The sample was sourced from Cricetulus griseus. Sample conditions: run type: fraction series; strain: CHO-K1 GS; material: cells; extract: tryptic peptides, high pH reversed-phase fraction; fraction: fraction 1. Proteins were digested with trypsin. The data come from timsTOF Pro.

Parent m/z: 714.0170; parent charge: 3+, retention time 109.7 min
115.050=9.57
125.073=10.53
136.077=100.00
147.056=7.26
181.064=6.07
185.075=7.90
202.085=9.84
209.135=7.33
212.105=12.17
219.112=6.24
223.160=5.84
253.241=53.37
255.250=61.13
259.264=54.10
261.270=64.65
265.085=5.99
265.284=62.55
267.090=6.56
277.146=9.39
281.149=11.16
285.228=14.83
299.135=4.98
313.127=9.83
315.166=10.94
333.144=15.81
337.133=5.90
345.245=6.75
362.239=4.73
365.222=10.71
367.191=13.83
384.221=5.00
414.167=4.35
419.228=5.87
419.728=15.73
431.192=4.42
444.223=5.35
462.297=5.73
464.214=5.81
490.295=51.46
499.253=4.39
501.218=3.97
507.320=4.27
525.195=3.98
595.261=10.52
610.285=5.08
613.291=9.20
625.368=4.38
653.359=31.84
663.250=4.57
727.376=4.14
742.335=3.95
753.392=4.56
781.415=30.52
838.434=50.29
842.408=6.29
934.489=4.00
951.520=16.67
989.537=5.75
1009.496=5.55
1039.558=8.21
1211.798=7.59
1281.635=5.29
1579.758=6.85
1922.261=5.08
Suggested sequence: [TMTpro]-GQYQGLSQDPNSLSNLD
Match probability: 99%
Other contenders: n/a
Chemical formula: C84[13C]7H143N23[15N]2O34
Calculated mass: 2139.0405 Da
Mass error: -5.3 ppm
Share of listed intensity explained: 36%
Backbone bonds with an ion: 8 of 16
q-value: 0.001
Cleavage: one end was not made by the enzyme
Explained peaks:
115.050=9.57 [?]
125.073=10.53 [?]
136.077=100.00 [imm Y]
147.056=7.26 [?]
181.064=6.07 [?]
185.075=7.90 [?]
202.085=9.84 [?]
209.135=7.33 [?]
212.105=12.17 [?]
219.112=6.24 [?]
223.160=5.84 [?]
253.241=53.37 [?]
255.250=61.13 [?]
259.264=54.10 [?]
261.270=64.65 [?]
265.085=5.99 [?]
265.284=62.55 [?]
267.090=6.56 [?]
277.146=9.39 [?]
281.149=11.16 [?]
285.228=14.83 [?]
299.135=4.98 [internal PNS]
313.127=9.83 [?]
315.166=10.94 [internal NSL]
333.144=15.81 [?]
337.133=5.90 [?]
345.245=6.75 [?]
362.239=4.73 [b1]
365.222=10.71 [?]
367.191=13.83 [?]
384.221=5.00 [?]
414.167=4.35 [?]
419.228=5.87 [?]
419.728=15.73 [?]
431.192=4.42 [?]
444.223=5.35 [?]
462.297=5.73 [a2]
464.214=5.81 [?]
490.295=51.46 [b2]
499.253=4.39 [internal PNSLS]
501.218=3.97 [?]
507.320=4.27 [?]
525.195=3.98 [?]
595.261=10.52 [?]
610.285=5.08 [?]
613.291=9.20 [internal PNSLSN]
625.368=4.38 [a3]
653.359=31.84 [b3]
663.250=4.57 [?]
727.376=4.14 [?]
742.335=3.95 [?]
753.392=4.56 [?]
781.415=30.52 [b4]
838.434=50.29 [b5]
842.408=6.29 [?]
934.489=4.00 [b6-NH3]
951.520=16.67 [b6]
989.537=5.75 [?]
1009.496=5.55 [?]
1039.558=8.21 [?]
1211.798=7.59 [?]
1281.635=5.29 [b9]
1579.758=6.85 [b12]
1922.261=5.08 [?]